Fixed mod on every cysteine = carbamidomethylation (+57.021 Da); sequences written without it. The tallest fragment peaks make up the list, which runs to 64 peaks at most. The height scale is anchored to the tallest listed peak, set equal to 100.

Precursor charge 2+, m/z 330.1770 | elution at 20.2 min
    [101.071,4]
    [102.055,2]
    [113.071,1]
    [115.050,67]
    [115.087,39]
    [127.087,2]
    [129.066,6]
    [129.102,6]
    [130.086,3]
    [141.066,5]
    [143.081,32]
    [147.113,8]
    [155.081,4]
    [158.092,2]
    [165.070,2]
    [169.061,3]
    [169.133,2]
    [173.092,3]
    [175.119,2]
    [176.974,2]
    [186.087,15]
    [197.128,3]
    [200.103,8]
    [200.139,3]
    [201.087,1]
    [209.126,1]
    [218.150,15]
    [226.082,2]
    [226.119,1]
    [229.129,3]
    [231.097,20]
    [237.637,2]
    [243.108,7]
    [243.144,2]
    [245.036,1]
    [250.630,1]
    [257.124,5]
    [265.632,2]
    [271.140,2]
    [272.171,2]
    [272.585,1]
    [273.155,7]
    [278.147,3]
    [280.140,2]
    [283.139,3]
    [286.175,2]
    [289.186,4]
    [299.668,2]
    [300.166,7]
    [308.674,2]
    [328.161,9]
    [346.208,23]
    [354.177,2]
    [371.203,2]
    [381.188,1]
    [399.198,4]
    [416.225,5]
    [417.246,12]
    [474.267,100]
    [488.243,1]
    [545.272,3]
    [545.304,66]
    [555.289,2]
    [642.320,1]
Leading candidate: (carb)-AAGAGAAK, probability 0.99
Modifications: carbamylation on the N-terminus | Elemental formula: C26H46N10O10 | Calculated monoisotopic mass: 658.3398 Da | Precursor mass error: -0.6 ppm | Explained intensity: 78% | Backbone bonds with an ion: 7 of 7 | Source protein: Histone H1.5 (H1-5, P16401) | Species: Homo sapiens | Order not shown by the fragments: none
Labelled peaks: int AG-CO (101.071) | b1 (115.050) | int AA-CO (115.087) | int AG (129.066) | y1-H2O (129.102) | y1-NH3 (130.086) | int AA (143.081) | y1 (147.113) | a2 (158.092) | b2 (186.087) | int AGA (200.103) | y2-H2O (200.139) | y5^2 (209.126) | y2 (218.150) | y6^2 (237.637) | b3 (243.108) | int AGAG (257.124) | int AGAA (271.140) | y7^2 (273.155) | y3 (289.186) | y4 (346.208) | y5 (417.246) | y6 (474.267) | y7 (545.304)

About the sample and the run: The sample analysed here came from Homo sapiens. Conditions of this sample: material: cells; strain: 143B.TK- and its rho0 derivative (mixed); method: SILAC labelling, Q Exactive; silac mix: rho0 cells versus parental 143B.TK- cells. Proteins were proteolysed with trypsin. The data were collected using HCD fragmentation.